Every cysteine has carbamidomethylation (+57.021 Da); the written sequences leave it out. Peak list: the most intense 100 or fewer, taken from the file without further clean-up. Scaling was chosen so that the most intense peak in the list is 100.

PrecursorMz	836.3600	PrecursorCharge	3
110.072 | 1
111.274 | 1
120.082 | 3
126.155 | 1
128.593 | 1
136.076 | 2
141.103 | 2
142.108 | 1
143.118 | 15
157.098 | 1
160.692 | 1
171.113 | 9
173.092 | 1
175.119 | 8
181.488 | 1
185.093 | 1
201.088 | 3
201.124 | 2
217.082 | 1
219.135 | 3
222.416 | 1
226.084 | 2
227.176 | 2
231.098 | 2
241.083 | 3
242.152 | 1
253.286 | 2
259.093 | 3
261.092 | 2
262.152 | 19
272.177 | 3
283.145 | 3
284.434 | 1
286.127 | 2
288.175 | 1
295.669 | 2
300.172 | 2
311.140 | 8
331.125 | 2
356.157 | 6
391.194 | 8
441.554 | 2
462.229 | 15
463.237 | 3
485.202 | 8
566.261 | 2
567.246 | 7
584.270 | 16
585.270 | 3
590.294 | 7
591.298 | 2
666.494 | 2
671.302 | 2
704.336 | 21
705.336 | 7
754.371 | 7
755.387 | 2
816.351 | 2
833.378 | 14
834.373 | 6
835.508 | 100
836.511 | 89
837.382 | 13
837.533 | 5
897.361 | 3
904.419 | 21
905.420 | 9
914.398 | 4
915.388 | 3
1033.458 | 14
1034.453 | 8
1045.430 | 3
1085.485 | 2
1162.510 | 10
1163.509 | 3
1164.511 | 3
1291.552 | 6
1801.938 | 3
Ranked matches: {"AVPSGNEVSENMEEEAENQAESR picked at isotope +1": 0.60, "AVPSGNEVSEN[Deamidated]MEEEAENQAESR": 0.30, "another sequence or form": 0.10}
Precursor neutral mass: 2506.058 Da (M+1 peak)
Annotation for the first candidate:
904.42	y8+
704.34	y6+
262.15	y2+
584.27	int(PSGNEV)
462.23	y4+
143.12	a2+
1033.46	y9+
833.38	y7+
1162.51	y10+
905.42	y8+ iso1
171.11	b2+
391.19	y3+
485.20	int(PSGNE)
1034.45	y9+ iso1
175.12	y1+
590.29	y5+
754.37	b8+
705.34	y6+ iso1
356.16	int(PSGN)
1291.55	y11+
201.09	int(EA)
259.09	int(EE)
1163.51	y10+ iso1
1164.51	y10+ iso2
241.08	int(EE-H2O)
463.24	y4+ iso1
585.27	int(PSGNEV) iso1
261.09	int(ME)
331.13	int(SEN)
816.35	y7-NH3+
231.10	int(EE-CO)
591.30	y5+ iso1
217.08	int(SE)
173.09	int(EA-CO)
185.09	int(PS)
157.10	int(PS-CO)

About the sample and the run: The material is from Homo sapiens. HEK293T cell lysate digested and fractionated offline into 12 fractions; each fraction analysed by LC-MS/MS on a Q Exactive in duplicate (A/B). Fragmentation was carried out by HCD.